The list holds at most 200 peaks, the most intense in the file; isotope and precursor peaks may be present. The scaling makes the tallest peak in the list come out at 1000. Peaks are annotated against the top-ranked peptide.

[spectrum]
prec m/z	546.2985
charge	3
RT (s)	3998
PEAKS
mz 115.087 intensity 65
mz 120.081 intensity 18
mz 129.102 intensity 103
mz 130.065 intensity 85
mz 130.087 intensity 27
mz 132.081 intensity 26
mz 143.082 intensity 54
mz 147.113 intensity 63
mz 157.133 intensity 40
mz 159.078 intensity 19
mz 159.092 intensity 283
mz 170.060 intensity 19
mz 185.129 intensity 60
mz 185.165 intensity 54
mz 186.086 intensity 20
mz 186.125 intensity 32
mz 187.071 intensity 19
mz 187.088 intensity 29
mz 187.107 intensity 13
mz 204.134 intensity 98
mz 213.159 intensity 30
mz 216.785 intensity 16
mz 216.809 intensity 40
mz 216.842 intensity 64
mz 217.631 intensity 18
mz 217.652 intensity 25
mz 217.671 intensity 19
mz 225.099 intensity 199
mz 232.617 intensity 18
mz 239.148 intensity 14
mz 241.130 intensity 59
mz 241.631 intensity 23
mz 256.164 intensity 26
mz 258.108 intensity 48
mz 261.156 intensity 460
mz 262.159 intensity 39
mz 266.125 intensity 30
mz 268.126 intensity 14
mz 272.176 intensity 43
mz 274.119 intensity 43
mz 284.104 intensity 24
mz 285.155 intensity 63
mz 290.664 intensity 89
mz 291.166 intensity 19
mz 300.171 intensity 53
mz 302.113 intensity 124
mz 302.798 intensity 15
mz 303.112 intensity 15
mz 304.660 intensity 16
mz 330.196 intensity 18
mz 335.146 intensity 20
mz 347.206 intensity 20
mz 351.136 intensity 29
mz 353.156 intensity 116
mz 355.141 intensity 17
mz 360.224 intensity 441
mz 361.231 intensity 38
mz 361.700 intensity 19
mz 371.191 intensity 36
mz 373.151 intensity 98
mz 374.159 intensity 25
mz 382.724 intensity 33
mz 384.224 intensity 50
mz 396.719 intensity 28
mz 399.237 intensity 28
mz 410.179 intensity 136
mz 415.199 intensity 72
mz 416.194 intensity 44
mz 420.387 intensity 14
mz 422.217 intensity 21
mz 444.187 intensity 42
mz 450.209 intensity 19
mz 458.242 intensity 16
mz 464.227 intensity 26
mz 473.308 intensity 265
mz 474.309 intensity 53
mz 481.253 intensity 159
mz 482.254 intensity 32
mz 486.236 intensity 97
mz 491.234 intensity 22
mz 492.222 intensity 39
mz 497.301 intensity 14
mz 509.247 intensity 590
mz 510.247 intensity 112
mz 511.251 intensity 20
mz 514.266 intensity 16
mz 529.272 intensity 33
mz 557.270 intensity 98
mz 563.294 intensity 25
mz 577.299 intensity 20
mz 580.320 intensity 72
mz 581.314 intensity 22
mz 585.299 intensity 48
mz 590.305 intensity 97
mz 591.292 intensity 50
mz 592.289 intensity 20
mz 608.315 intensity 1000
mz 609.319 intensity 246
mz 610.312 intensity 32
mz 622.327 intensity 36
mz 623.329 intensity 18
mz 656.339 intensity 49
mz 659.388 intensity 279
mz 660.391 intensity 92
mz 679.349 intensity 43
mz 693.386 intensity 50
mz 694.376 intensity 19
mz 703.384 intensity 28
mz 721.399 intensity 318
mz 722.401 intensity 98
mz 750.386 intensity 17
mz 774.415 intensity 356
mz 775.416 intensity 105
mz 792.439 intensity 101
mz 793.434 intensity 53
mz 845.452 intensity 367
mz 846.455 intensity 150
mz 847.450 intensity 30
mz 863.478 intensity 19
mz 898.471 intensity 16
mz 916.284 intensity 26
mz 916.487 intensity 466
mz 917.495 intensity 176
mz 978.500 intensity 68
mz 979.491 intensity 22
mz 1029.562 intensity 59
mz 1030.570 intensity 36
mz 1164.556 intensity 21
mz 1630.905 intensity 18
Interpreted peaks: 147.113 y1+ +K, 204.134 y2+ +G, 261.156 y3+ +G, 360.224 y4+ +V, 473.308 y5+ +L, 659.388 y6+ +W, 330.196 y6++, 774.415 y7+ +D, 845.452 y8+ +A, 916.487 y9+ +A, 225.099 b2+ +SH, 353.156 b3+ +Q, 410.179 b4+ +G, 509.247 b5+ +V, 608.315 b6+ +V, 304.660 b6++, 721.399 b7+ +I, 792.439 b8+ +A, 396.719 b8++, 863.478 b9+ +A, 978.500 b10+ +D, 129.102 y1-H2O+, 130.087 y1-NH3+, 186.125 y2-H2O+, 187.107 y2-NH3+, 898.471 y9-H2O+, 335.146 b3-H2O+, 491.234 b5-H2O+, 492.222 b5-NH3+, 590.305 b6-H2O+, 591.292 b6-NH3+, 703.384 b7-H2O+, 481.253 a5+, 580.320 a6+, 115.087 internal AA-CO, 143.082 internal AA, 157.133 internal IA-CO, 159.078 internal AD-CO, 185.129 internal IA, 185.165 internal VI-CO, 186.086 internal QG, 187.071 internal AD, 213.159 internal VI, 256.164 internal GVV, 258.108 internal AAD, 266.125 internal HQ, 272.176 internal WL-CO, 274.119 internal DW-CO, 285.155 internal QGV, 300.171 internal WL, 302.113 internal DW, 371.191 internal IAAD, 373.151 internal ADW, 384.224 internal QGVV, 399.237 internal WLV, 415.199 internal DWL, 422.217 internal HQGV, 444.187 internal AADW, 486.236 internal ADWL, 514.266 internal DWLV, 159.092 imm W, 262.159 y3+ M+1, 361.231 y4+ M+1, 474.309 y5+ M+1, 482.254 a5+ M+1, 510.247 b5+ M+1, 511.251 b5+ M+2, 609.319 b6+ M+1, 660.391 y6+ M+1, 722.401 b7+ M+1, 775.416 y7+ M+1, 846.455 y8+ M+1, 847.450 y8+ M+2, 917.495 y9+ M+1
Top candidate: SHQGVVIAADWLVGGK [high, 99%]
Formula: C74H117N21O21
Calculated mass: 1635.8733 Da
Share of listed intensity explained: 84%
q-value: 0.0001
Taxon: Mus musculus
Precursor neutral mass: 1635.874 Da

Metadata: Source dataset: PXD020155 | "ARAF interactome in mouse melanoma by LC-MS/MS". Taxon: Mus musculus. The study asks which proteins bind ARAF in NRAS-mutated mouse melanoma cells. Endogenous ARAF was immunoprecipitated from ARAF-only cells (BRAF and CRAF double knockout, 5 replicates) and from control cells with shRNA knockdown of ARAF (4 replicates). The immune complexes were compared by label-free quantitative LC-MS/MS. Enzymatic digestion was performed using trypsin. Measured on Q Exactive HF-X (HCD).